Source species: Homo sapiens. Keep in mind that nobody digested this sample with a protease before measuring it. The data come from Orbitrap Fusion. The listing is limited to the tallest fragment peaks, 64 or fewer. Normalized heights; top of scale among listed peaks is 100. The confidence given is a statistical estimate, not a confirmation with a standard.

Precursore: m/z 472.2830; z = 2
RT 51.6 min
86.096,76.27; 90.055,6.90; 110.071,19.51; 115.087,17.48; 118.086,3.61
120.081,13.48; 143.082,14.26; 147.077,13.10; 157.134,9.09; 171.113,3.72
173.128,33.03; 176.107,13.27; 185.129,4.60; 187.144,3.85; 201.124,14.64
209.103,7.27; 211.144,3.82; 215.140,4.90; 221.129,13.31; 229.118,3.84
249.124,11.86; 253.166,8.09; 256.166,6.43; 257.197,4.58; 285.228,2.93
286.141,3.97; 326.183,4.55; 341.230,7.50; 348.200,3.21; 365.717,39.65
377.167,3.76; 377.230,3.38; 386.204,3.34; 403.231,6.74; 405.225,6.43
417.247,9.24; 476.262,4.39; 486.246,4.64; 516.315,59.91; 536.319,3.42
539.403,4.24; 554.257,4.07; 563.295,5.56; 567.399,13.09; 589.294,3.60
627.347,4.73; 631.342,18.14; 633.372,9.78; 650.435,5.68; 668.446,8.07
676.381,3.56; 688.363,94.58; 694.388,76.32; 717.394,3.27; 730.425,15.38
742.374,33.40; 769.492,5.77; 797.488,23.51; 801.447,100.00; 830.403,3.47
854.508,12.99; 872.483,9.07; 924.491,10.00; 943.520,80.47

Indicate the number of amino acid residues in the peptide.
It contains 9 residues.

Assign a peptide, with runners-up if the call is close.
ALRIITEGA
Conf.: 99%
Could also be: -

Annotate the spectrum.
Imm-L/I: 86.096
y1: 90.055
y2: 147.077
a2: 157.134
b2: 185.129
b3: 341.230
y4: 377.167
a5: 539.403
b5: 567.399
b6-18: 650.435
b6: 668.446
a7: 769.492
b7: 797.488
b8: 854.508
Likely also present: AALGDIREV, charge 2, m/z 472.27; its peaks: y1 118.086, b2 143.082, b3 256.166, y3 403.231, y4 516.315, y5 631.342, y6 688.363, y7 801.447, y8 872.483